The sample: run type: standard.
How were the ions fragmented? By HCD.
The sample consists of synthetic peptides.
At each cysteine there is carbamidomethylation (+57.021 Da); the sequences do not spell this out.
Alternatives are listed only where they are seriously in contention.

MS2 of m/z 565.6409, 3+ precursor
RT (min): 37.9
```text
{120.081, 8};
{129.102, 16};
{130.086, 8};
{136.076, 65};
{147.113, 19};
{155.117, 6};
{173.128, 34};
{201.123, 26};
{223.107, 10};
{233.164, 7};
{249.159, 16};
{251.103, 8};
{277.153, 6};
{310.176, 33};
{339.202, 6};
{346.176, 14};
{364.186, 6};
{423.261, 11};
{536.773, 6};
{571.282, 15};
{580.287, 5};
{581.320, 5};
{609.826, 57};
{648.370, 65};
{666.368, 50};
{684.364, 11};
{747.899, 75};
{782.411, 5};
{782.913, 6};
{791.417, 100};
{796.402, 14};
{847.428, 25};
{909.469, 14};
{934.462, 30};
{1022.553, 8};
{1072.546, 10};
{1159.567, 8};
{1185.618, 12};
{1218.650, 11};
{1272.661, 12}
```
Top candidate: LSYLGLERDPQLYK (prob. 99%)
Formula: C78H123N19O23 | Precursor error: -1.8 ppm | Residues the ladder does not order: L6-D9, P10-Q11
Labelled peaks: 147.11 = y1, 310.18 = y2, 423.26 = y3, 648.37 = y5, 581.32 = y9 2+, 1218.65 = y10, 609.83 = y10 2+, 666.37 = y11 2+, 747.90 = y12 2+, 791.42 = y13 2+, 201.12 = b2, 364.19 = b3, 1272.66 = b11, 129.10 = y1-H2O, 130.09 = y1-NH3, 782.41 = y13-H2O 2+, 346.18 = b3-H2O, 684.36 = b12-H2O 2+, 173.13 = a2, 223.11 = internal SY-CO, 249.16 = internal YL-CO, 251.10 = internal SY, 277.15 = internal YL, 339.20 = internal PQL, 136.08 = immonium Y, 782.91 = y13-H2O 2+ isotope